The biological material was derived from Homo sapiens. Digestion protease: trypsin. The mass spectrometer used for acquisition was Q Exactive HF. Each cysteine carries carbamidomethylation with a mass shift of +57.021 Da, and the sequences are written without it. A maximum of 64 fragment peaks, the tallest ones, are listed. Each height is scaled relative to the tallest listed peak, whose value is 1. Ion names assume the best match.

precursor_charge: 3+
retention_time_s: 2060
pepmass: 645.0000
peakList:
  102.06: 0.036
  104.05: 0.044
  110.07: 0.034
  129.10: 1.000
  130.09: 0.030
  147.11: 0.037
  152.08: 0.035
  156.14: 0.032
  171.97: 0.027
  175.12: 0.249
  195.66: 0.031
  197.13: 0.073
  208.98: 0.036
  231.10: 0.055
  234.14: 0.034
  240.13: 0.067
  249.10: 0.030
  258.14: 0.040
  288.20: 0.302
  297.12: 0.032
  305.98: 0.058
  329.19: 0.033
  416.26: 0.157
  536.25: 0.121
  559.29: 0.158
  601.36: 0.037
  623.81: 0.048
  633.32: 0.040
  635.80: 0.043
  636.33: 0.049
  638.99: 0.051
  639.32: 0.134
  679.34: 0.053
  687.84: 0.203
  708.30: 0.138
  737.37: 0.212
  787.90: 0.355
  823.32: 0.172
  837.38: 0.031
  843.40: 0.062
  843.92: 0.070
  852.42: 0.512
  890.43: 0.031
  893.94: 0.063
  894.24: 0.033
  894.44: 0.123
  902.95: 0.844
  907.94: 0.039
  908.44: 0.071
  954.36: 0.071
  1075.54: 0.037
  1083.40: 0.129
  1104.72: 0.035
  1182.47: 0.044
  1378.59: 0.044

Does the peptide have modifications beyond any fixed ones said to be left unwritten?
No, nothing to report.

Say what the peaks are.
{"175.12": "y(1) +R", "288.20": "y(2) +L", "559.29": "y(9)(2+)", "623.81": "y(10)(2+) +E", "687.84": "y(11)(2+) +Q", "737.37": "y(12)(2+) +V", "787.90": "y(13)(2+) +T", "852.42": "y(14)(2+) +E", "902.95": "y(15)(2+) +T", "893.94": "y(15)-H2O(2+)", "894.44": "y(15)-NH3(2+)", "638.99": "precursor-H2O(3+)", "639.32": "precursor-NH3(3+)", "231.10": "int. TE", "102.06": "imm. E"}

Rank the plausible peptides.
KTETVQEACERELALR
Certainty: firm

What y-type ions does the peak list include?
y1, y2, y9, y10, y11, y12, y13, y14 and y15.